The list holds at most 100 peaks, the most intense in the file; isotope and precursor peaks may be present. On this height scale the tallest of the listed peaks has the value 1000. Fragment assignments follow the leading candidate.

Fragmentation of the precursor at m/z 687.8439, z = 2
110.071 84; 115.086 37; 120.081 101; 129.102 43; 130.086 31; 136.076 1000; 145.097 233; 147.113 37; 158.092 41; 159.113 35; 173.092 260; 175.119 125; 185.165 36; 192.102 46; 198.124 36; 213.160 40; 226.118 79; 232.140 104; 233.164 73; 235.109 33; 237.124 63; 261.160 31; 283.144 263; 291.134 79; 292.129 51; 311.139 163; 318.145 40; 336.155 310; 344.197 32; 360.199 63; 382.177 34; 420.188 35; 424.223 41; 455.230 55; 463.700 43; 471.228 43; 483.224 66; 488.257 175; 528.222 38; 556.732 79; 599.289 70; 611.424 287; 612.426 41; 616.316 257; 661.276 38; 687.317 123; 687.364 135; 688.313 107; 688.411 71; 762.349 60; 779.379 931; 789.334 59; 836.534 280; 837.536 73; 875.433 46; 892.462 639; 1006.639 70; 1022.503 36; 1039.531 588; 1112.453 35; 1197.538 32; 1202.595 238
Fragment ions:
* 120.081 = imm F
* 136.076 = imm Y
* 145.097 = a2
* 158.092 = y1-NH3
* 173.092 = b2
* 175.119 = y1
* 232.140 = y2
* 233.164 = internal FL-CO
* 235.109 = internal AY
* 261.160 = internal FL
* 283.144 = internal YF-CO
* 292.129 = internal YQ
* 311.139 = internal YF
* 318.145 = b3-H2O
* 336.155 = b3
* 360.199 = y3
* 382.177 = internal AYF
* 420.188 = internal YQQ
* 424.223 = internal YFL
* 455.230 = a4
* 471.228 = y4-NH3
* 483.224 = b4
* 488.257 = y4
* 599.289 = y5-NH3
* 616.316 = y5
* 762.349 = y6-NH3
* 779.379 = y6
* 875.433 = y7-NH3
* 892.462 = y7
* 1022.503 = y8-NH3
* 1039.531 = y8
* 1202.595 = y9
Top hit: TAYFLYQQQGR, 99%
Modifications: none; Formula: C63H91N17O18; Theoretical neutral mass: 1373.6728 Da; Share of listed intensity explained: 74%; Organism: Homo sapiens; Order not shown by the fragments: T1-A2

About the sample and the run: Sample: Homo sapiens. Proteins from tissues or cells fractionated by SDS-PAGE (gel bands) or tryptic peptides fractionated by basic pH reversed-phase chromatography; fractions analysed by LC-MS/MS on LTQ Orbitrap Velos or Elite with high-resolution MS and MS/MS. Conditions of this sample: clinical group: histologically normal; time: adult; material: B cells; extract: basic reversed-phase peptide fractionation; method: basic reversed-phase fractionation, LTQ Orbitrap Elite; fraction: 18. Note that fragmentation was by HCD.